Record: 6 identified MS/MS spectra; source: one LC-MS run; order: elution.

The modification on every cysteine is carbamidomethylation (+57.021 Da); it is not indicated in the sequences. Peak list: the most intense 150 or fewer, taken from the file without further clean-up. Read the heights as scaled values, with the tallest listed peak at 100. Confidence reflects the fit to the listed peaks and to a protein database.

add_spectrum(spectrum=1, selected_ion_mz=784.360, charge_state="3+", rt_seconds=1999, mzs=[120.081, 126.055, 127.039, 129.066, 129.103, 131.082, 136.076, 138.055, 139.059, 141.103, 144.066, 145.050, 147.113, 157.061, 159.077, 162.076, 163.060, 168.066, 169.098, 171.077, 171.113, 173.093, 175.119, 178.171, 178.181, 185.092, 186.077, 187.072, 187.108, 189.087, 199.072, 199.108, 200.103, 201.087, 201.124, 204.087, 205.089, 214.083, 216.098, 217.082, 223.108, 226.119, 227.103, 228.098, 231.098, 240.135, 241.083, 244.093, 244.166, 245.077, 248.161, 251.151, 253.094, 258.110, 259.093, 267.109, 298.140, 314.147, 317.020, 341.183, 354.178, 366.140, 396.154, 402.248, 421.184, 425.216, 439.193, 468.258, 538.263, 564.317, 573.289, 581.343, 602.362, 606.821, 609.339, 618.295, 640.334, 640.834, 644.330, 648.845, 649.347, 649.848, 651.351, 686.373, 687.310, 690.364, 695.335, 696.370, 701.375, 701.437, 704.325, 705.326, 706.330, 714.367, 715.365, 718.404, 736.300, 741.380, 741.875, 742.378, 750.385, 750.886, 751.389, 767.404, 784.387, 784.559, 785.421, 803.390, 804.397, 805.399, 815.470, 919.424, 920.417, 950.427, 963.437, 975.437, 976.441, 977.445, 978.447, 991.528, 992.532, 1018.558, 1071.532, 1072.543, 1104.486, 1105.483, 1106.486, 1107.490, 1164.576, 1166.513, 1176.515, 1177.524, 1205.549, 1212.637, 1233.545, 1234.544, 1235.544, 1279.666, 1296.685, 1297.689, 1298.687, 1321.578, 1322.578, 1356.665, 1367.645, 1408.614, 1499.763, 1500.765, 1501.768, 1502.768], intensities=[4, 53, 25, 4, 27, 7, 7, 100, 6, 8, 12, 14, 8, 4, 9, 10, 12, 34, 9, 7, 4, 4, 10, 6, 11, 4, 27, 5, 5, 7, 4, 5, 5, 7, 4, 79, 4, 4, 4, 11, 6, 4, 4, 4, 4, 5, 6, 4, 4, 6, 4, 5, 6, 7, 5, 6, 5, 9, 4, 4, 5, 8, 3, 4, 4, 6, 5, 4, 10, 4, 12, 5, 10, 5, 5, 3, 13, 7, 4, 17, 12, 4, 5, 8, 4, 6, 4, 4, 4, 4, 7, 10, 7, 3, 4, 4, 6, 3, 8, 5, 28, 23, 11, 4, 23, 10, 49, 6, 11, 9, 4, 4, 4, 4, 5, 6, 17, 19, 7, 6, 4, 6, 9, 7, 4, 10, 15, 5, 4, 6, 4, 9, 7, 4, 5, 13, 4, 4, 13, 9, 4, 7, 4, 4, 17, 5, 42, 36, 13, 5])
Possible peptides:
1) WTGHN(HexNAc2Hex4)VTVVQR - strong, 90%
Share of listed intensity explained: 37%
Residues whose order the peaks leave open: W1-N5, T7-V8, V9-Q10
Fragment matches:
138.055: oxonium HexNAc fragment
204.087: oxonium HexNAc
1499.763: Y1
1500.765: Y1 M+1
168.066: oxonium HexNAc-2H2O
750.385: Y1^2
186.077: oxonium HexNAc-H2O
750.886: Y1^2 M+1
648.845: Y0^2
1296.685: Y0
1501.768: Y1 M+2
649.347: Y0^2 M+1
144.066: oxonium HexNAc fragment
751.389: Y1^2 M+2
602.362: y5
175.119: y1
1297.689: Y0 M+1
366.140: oxonium HexHexNAc
139.059: oxonium HexNAc fragment M+1
991.528: y9-H2O
1502.768: Y1 M+3
205.089: oxonium HexNAc M+1
402.248: y3
649.848: Y0^2 M+2
701.437: y6
1298.687: Y0 M+2
992.532: y9-H2O M+1

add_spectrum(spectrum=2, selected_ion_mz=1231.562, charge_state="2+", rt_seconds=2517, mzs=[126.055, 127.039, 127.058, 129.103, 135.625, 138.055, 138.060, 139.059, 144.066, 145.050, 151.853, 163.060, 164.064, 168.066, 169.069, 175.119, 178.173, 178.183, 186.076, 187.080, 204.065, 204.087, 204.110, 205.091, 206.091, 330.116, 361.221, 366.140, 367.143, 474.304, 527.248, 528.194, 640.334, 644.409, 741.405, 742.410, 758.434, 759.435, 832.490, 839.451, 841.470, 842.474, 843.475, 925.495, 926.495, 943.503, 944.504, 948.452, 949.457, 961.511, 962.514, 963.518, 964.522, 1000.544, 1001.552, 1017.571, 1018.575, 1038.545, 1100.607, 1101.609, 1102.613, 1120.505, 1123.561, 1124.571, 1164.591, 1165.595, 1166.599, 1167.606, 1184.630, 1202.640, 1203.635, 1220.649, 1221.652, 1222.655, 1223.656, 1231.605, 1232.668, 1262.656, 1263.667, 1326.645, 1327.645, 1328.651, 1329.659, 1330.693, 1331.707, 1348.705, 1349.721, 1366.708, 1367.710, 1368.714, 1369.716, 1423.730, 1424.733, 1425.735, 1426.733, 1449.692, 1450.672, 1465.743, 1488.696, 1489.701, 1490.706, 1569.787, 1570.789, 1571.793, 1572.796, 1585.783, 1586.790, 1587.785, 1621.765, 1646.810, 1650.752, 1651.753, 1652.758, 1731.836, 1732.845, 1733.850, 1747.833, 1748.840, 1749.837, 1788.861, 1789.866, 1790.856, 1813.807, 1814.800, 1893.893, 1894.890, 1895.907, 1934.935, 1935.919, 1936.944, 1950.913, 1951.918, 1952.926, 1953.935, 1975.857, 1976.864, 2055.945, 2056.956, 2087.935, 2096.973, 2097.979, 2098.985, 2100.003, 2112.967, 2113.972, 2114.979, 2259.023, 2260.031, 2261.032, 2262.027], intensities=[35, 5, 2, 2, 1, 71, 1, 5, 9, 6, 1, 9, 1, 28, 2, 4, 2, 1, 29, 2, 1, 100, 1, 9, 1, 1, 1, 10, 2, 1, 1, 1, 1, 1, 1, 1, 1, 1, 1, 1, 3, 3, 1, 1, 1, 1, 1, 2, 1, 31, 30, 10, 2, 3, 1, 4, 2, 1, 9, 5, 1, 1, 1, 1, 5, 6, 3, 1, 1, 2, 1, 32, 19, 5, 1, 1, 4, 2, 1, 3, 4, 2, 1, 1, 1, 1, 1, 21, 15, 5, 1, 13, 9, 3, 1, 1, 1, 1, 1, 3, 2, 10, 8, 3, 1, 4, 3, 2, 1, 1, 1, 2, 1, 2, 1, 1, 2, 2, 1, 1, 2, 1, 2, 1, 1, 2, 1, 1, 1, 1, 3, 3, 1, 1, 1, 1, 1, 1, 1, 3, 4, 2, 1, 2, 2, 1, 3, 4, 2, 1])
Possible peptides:
1) AN(HexNAc4Hex3Fuc1)STGILSVR - strong, 90%
Share of listed intensity explained: 60%
Residues whose order the peaks leave open: A1-T4, G5-V9
Fragment matches:
204.087: oxonium HexNAc
138.055: oxonium HexNAc fragment
1220.649: Y1
186.076: oxonium HexNAc-H2O
168.066: oxonium HexNAc-2H2O
1366.708: Y1+Fuc
1221.652: Y1 M+1
1367.710: Y1+Fuc M+1
1423.730: Y2
1569.787: Y2+Fuc
366.140: oxonium HexHexNAc
144.066: oxonium HexNAc fragment
205.091: oxonium HexNAc M+1
1424.733: Y2 M+1
1570.789: Y2+Fuc M+1
1222.655: Y1 M+2
139.059: oxonium HexNAc fragment M+1
1368.714: Y1+Fuc M+2
1017.571: Y0
1585.783: Y3
175.119: y1
1425.735: Y2 M+2
1586.790: Y3 M+1
1571.793: Y2+Fuc M+2
169.069: oxonium HexNAc-2H2O M+1
187.080: oxonium HexNAc-H2O M+1
1018.575: Y0 M+1
1747.833: Y4
1587.785: Y3 M+2
1748.840: Y4 M+1
367.143: oxonium HexHexNAc M+1
1369.716: Y1+Fuc M+3
644.409: y6
206.091: oxonium HexNAc M+2
1223.656: Y1 M+3
1426.733: Y2 M+3
1749.837: Y4 M+2
1572.796: Y2+Fuc M+3

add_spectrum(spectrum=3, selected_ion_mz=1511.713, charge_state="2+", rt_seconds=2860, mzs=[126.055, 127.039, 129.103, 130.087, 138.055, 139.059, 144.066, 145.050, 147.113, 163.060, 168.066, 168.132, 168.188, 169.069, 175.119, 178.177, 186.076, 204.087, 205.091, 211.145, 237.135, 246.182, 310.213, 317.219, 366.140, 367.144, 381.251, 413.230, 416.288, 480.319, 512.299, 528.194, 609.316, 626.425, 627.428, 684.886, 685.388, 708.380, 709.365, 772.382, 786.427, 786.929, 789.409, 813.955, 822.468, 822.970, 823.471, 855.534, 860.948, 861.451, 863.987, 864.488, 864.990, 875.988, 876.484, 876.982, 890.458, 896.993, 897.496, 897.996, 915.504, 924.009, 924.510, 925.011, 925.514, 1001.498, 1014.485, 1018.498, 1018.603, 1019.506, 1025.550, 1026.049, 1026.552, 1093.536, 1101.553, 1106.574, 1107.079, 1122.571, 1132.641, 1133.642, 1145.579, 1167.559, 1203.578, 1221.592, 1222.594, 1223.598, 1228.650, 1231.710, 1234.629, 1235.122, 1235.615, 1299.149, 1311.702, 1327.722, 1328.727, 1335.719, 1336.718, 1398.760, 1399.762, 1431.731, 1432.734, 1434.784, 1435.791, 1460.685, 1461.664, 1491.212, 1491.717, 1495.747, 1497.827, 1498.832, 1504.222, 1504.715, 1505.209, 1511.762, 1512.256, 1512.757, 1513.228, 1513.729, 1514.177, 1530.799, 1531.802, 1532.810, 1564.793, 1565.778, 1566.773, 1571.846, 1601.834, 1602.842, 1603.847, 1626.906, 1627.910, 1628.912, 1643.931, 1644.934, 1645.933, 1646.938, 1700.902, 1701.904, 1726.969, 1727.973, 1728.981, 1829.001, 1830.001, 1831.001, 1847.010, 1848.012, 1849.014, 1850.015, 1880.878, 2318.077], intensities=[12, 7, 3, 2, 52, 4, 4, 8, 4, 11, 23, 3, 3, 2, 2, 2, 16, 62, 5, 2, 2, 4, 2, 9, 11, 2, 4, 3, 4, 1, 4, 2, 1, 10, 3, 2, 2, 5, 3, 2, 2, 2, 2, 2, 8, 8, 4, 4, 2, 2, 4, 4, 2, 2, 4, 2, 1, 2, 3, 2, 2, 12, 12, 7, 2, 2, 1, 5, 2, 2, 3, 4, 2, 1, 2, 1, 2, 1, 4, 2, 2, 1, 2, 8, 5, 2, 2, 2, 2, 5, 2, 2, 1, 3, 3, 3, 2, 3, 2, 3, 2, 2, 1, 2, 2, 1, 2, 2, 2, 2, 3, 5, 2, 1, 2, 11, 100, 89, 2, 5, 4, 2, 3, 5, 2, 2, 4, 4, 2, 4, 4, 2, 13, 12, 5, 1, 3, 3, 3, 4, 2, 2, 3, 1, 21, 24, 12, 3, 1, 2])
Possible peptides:
1) KFHVN(HexNAc2Hex6)YTQPLVAVK - strong, 90%
Share of listed intensity explained: 50%
Residues whose order the peaks leave open: K1-F2, P9-L10
Fragment matches:
204.087: oxonium HexNAc
138.055: oxonium HexNAc fragment
1848.012: Y1 M+1
168.066: oxonium HexNAc-2H2O
1847.010: Y1
186.076: oxonium HexNAc-H2O
1643.931: Y0
924.510: Y1^2 M+1
1644.934: Y0 M+1
924.009: Y1^2
1849.014: Y1 M+2
366.140: oxonium HexHexNAc
626.425: y6
317.219: y3
822.468: Y0^2
822.970: Y0^2 M+1
925.011: Y1^2 M+2
1645.933: Y0 M+2
205.091: oxonium HexNAc M+1
144.066: oxonium HexNAc fragment
416.288: y4
139.059: oxonium HexNAc fragment M+1
823.471: Y0^2 M+2
855.534: y8
246.182: y2
147.113: y1
512.299: b4
1132.641: y10
1026.049: Y2^2 M+1
381.251: int PLVA
129.103: y1-H2O
1327.722: b11
627.428: y6 M+1
1328.727: b11 M+1
1850.015: Y1 M+3
1025.550: Y2^2
1398.760: b12
413.230: b3
684.886: y12^2
1497.827: b13
1001.498: b8-NH3
1018.603: y9
1399.762: b12 M+1
1498.832: b13 M+1
1133.642: y10 M+1
310.213: int PLV
1026.552: Y2^2 M+2
925.514: Y1^2 M+3
169.069: oxonium HexNAc-2H2O M+1
1228.650: b10
1231.710: y11
237.135: int HV
211.145: int PL
1107.079: Y3^2 M+1
685.388: y12^2 M+1
789.409: b6
528.194: oxonium Hex2HexNAc
367.144: oxonium HexHexNAc M+1
772.382: b6-NH3
130.087: y1-NH3
480.319: int PLVAV
890.458: b7
609.316: b5-NH3
1106.574: Y3^2
1646.938: Y0 M+3

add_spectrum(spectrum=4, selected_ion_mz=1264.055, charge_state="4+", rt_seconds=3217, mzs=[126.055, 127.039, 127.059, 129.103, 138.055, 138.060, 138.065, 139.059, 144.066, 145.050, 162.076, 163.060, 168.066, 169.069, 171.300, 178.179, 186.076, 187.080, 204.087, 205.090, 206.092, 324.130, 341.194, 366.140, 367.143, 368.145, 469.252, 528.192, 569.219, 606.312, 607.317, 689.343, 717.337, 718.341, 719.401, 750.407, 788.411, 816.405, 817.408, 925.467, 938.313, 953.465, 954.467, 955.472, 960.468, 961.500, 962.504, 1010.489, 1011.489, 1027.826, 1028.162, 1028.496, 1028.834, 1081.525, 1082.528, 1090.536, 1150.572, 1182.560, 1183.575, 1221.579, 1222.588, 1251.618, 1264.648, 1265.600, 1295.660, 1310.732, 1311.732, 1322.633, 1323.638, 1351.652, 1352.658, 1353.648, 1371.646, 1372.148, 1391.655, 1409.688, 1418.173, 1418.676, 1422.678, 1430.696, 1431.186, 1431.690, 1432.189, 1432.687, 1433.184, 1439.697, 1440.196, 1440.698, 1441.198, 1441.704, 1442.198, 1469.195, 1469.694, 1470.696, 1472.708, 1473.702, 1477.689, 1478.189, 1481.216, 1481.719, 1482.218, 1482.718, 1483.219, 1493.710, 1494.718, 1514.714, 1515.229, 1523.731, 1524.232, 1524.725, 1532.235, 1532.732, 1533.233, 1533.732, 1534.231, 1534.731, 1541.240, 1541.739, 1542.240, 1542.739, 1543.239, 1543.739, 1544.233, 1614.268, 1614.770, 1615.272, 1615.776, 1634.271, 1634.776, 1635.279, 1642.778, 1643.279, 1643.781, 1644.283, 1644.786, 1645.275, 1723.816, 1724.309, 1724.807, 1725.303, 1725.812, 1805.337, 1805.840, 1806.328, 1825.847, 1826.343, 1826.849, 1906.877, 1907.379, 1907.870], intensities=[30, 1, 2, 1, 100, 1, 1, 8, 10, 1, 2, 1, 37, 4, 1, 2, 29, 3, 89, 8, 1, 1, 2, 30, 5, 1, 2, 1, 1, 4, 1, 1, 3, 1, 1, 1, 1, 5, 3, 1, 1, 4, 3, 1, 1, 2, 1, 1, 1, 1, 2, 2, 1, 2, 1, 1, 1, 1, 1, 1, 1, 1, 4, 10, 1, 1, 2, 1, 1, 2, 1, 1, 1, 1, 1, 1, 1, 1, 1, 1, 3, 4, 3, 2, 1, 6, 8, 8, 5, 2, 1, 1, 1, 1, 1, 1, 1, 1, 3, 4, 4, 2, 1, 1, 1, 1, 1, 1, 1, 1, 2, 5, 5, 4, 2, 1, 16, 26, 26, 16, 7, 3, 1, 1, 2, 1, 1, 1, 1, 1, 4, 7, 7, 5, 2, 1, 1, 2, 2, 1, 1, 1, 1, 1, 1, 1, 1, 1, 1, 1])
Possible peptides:
1) VFFGEHVHGATIN(HexNAc6Hex5Fuc1)FTMENQIHQHGK - strong, 90%
Share of listed intensity explained: 75%
Residues whose order the peaks leave open: V1-H6, T11-I12, N13-F14, N18-Q19, H23-K25
Fragment matches:
138.055: oxonium HexNAc fragment
204.087: oxonium HexNAc
168.066: oxonium HexNAc-2H2O
366.140: oxonium HexHexNAc
186.076: oxonium HexNAc-H2O
1542.240: Y1^2 M+2
1541.739: Y1^2 M+1
1542.739: Y1^2 M+3
1541.240: Y1^2
144.066: oxonium HexNAc fragment
1440.196: Y0^2 M+1
1440.698: Y0^2 M+2
139.059: oxonium HexNAc fragment M+1
205.090: oxonium HexNAc M+1
1643.279: Y2^2 M+1
1643.781: Y2^2 M+2
1439.697: Y0^2
816.405: b7
1644.283: Y2^2 M+3
1441.198: Y0^2 M+3
367.143: oxonium HexHexNAc M+1
606.312: y5
953.465: b8
169.069: oxonium HexNAc-2H2O M+1
1642.778: Y2^2
717.337: b6
954.467: b8 M+1
187.080: oxonium HexNAc-H2O M+1
817.408: b7 M+1
1028.162: Y1^3 M+1
341.194: y3
961.500: y8
1028.496: Y1^3 M+2
1081.525: b10
1614.770: Y1+Fuc^2 M+1
469.252: y4
1322.633: y11
1615.776: Y1+Fuc^2 M+3
324.130: int GEH
1615.272: Y1+Fuc^2 M+2
1010.489: b9
718.341: b6 M+1
1221.579: y10
1614.268: Y1+Fuc^2
1082.528: b10 M+1
788.411: a7
129.103: y1-H2O
1027.826: Y1^3
955.472: b8 M+2
1090.536: y9
607.317: y5 M+1
1295.660: b12
719.401: y6
689.343: a6
1028.834: Y1^3 M+3
1323.638: y11 M+1
206.092: oxonium HexNAc M+2
925.467: a8
962.504: y8 M+1
1222.588: y10 M+1
368.145: oxonium HexHexNAc M+2
1011.489: b9 M+1

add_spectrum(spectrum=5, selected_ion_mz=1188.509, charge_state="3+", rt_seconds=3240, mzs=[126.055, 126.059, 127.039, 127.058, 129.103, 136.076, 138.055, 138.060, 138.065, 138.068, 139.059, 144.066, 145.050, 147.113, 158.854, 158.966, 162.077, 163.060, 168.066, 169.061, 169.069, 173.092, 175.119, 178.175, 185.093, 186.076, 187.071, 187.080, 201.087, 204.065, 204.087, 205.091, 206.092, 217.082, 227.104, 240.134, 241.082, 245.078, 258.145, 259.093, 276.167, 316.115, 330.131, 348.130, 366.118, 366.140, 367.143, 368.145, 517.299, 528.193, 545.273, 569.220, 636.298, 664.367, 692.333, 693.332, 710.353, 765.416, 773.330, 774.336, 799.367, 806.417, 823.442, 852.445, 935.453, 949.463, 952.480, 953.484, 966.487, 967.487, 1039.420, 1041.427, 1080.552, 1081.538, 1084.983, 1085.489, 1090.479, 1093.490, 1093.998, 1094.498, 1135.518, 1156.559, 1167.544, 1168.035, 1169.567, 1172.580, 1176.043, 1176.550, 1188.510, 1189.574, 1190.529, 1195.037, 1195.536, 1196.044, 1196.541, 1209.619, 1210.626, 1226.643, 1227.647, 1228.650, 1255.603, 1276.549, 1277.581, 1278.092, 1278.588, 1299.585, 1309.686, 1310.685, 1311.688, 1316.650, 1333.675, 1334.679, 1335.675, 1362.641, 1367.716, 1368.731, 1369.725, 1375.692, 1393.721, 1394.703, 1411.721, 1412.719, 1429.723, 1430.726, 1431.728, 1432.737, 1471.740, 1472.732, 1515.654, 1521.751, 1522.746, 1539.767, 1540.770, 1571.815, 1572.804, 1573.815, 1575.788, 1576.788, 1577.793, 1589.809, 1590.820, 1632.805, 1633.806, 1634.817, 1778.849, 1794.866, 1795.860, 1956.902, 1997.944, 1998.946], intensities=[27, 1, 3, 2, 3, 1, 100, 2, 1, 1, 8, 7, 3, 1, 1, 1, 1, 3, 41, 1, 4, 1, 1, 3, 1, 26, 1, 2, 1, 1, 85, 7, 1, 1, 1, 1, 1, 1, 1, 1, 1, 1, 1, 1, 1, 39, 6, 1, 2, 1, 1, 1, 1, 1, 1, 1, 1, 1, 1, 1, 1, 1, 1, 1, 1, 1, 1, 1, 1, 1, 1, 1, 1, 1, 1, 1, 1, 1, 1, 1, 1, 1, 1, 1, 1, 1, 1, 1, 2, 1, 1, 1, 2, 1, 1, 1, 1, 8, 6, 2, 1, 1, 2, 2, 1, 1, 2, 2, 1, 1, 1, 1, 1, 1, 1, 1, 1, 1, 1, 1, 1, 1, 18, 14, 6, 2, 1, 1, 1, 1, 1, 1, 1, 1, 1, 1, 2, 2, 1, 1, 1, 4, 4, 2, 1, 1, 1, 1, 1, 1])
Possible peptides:
1) FIN(HexNAc6Hex6Fuc1)STFLEQK - strong, 90%
Share of listed intensity explained: 76%
Residues whose order the peaks leave open: F1-N3, L7-E8, Q9-K10
Fragment matches:
138.055: oxonium HexNAc fragment
204.087: oxonium HexNAc
168.066: oxonium HexNAc-2H2O
366.140: oxonium HexHexNAc
186.076: oxonium HexNAc-H2O
1429.723: Y1
1430.726: Y1 M+1
1226.643: Y0
205.091: oxonium HexNAc M+1
144.066: oxonium HexNAc fragment
1431.728: Y1 M+2
367.143: oxonium HexHexNAc M+1
1227.647: Y0 M+1
1632.805: Y2
169.069: oxonium HexNAc-2H2O M+1
1633.806: Y2 M+1
129.103: y1-H2O
187.080: oxonium HexNAc-H2O M+1
1228.650: Y0 M+2
1188.510: prec^3
1634.817: Y2 M+2
1576.788: Y1+Fuc M+1
1432.737: Y1 M+3
1575.788: Y1+Fuc
517.299: y4
664.367: y5
368.145: oxonium HexHexNAc M+2
1794.866: Y3
528.193: oxonium Hex2HexNAc
852.445: y7
765.416: y6
952.480: b8
206.092: oxonium HexNAc M+2
806.417: b7-NH3
1795.860: Y3 M+1
1577.793: Y1+Fuc M+2
953.484: b8 M+1

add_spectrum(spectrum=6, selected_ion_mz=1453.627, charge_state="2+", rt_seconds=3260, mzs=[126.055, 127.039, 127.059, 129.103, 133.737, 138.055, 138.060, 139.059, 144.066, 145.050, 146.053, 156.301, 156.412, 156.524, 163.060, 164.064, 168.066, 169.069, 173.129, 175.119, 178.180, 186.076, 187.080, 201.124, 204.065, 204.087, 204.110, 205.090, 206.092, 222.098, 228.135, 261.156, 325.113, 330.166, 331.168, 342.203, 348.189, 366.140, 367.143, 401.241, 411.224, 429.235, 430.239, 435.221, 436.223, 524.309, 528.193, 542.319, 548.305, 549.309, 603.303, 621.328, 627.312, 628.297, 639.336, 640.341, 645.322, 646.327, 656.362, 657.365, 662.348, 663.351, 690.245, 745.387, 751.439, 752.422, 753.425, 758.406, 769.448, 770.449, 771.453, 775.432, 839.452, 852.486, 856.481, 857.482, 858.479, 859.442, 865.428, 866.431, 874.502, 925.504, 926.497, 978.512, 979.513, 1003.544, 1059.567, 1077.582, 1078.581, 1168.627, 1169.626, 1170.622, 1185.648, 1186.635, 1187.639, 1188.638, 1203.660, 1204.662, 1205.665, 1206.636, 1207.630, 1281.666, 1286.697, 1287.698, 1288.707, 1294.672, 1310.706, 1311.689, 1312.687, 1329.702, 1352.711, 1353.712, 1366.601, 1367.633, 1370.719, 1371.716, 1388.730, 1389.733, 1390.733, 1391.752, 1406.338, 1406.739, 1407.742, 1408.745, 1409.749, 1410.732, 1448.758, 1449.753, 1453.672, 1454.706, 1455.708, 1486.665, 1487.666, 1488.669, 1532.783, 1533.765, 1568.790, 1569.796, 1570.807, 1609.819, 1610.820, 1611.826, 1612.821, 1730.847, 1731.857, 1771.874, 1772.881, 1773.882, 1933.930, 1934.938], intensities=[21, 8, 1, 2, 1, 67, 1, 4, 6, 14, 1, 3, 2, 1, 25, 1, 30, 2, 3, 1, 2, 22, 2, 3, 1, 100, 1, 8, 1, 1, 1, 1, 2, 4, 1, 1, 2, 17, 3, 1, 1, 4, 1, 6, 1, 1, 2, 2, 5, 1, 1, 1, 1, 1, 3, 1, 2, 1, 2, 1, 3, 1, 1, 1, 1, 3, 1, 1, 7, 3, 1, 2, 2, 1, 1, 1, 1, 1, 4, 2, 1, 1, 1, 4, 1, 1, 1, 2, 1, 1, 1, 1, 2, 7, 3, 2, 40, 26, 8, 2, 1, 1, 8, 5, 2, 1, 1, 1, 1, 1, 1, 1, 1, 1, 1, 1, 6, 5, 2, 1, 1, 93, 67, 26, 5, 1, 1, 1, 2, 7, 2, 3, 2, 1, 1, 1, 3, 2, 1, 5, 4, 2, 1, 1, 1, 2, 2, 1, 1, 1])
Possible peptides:
1) SLEVLN(HexNAc2Hex8)LSSNK - strong, 90%
Share of listed intensity explained: 75%
Residues whose order the peaks leave open: S1-L2, S9-K11
Fragment matches:
204.087: oxonium HexNAc
1406.739: Y1
138.055: oxonium HexNAc fragment
1407.742: Y1 M+1
1203.660: Y0
168.066: oxonium HexNAc-2H2O
1204.662: Y0 M+1
1408.745: Y1 M+2
186.076: oxonium HexNAc-H2O
366.140: oxonium HexHexNAc
205.090: oxonium HexNAc M+1
1205.665: Y0 M+2
769.448: b7
435.221: y4
144.066: oxonium HexNAc fragment
1409.749: Y1 M+3
1609.819: Y2
548.305: y5
330.166: b3
139.059: oxonium HexNAc fragment M+1
1610.820: Y2 M+1
429.235: b4
752.422: b7-NH3
662.348: y6
173.129: a2
201.124: b2
367.143: oxonium HexHexNAc M+1
770.449: b7 M+1
639.336: b6-NH3
169.069: oxonium HexNAc-2H2O M+1
542.319: b5
645.322: y6-NH3
348.189: y3
839.452: b8-NH3
528.193: oxonium Hex2HexNAc
1772.881: Y3 M+1
1771.874: Y3
656.362: b6
129.103: y1-H2O
775.432: y7
1611.826: Y2 M+2
187.080: oxonium HexNAc-H2O M+1
753.425: b7-NH3 M+1
856.481: b8
436.223: y4 M+1
758.406: y7-NH3
549.309: y5 M+1
874.502: y8
640.341: b6-NH3 M+1
1773.882: Y3 M+2
524.309: b5-H2O
857.482: b8 M+1
646.327: y6-NH3 M+1
657.365: b6 M+1
430.239: b4 M+1
206.092: oxonium HexNAc M+2
663.351: y6 M+1
228.135: int LN
771.453: b7 M+2
401.241: a4
331.168: b3 M+1
1612.821: Y2 M+3
858.479: b8 M+2
342.203: int LEV

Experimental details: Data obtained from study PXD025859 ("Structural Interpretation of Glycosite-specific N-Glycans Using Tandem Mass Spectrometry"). Experimental condition: organism: Mus musculus; material: brain; treatment: sialidase. Digestion was done with trypsin. The spectra come from Orbitrap Fusion Lumos, and fragmentation was by HCD.